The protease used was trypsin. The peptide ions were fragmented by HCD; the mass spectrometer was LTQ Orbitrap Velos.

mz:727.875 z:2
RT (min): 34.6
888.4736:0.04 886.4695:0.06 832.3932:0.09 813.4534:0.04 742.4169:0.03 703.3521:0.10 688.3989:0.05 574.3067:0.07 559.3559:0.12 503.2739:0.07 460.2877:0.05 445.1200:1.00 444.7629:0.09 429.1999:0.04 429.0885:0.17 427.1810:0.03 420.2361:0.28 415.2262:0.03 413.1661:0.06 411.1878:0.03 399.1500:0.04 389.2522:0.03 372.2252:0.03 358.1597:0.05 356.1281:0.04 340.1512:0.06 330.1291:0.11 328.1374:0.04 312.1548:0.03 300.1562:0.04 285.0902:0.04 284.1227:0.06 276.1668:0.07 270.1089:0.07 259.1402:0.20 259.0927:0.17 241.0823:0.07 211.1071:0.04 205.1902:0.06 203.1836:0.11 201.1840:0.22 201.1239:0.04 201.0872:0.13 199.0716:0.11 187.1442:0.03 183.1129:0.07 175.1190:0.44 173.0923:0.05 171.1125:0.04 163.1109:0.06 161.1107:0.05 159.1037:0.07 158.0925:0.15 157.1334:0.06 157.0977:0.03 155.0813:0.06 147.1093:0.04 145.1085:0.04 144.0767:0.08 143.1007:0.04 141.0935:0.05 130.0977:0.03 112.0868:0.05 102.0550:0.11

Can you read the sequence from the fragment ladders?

The precursor, m/z 727.875 with charge state 2+, has neutral mass 1453.735 Da.

Starting from water plus a proton (19.018), the y series reads from the C-terminus:
y1 175.1190: +156.1012 = R
y2 276.1668: +101.0478 = T
y3 389.2522: +113.0854 = L/I
y4 460.2877: +71.0355 = A
y5 559.3559: +99.0682 = V
y6 688.3989: +129.0430 = E
y8 888.4736: +200.0747 = possibly A + E (order not shown)
Final y -> MH+: 566.27 = possibly D + M(+15.99), or M + M, after taking off the terminal +304.21 (order not shown)

Result: (566.27 Da)(200.0747 Da)EVALTR, incomplete where a mass is shown. L stands for leucine or isoleucine, which have the same mass.

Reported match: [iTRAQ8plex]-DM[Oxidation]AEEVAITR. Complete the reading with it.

Gap 566.27 -> [iTRAQ8plex]-DM[Oxidation] (566.268)
Gap 200.0747 -> AE (200.080)
Calculated mass 1453.739 Da; observed 1453.735 Da.

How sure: 99%
Peak assignments: 102.0550 = imm. E, 112.0868 = imm. R-NH3, 158.0925 = y(1)-NH3, 175.1190 = y(1), 259.1402 = y(2)-NH3, 276.1668 = y(2), 300.1562 = int EVA, 330.1291 = int AEE, 340.1512 = int EEV-H2O, 358.1597 = int EEV, 372.2252 = y(3)-NH3, 389.2522 = y(3), 420.2361 = b(1), 429.1999 = int AEEV, 460.2877 = y(4), 503.2739 = b(2)-CH4SO, 559.3559 = y(5), 574.3067 = b(3)-CH4SO, 688.3989 = y(6), 703.3521 = b(4)-CH4SO, 832.3932 = b(5)-CH4SO, 888.4736 = y(8)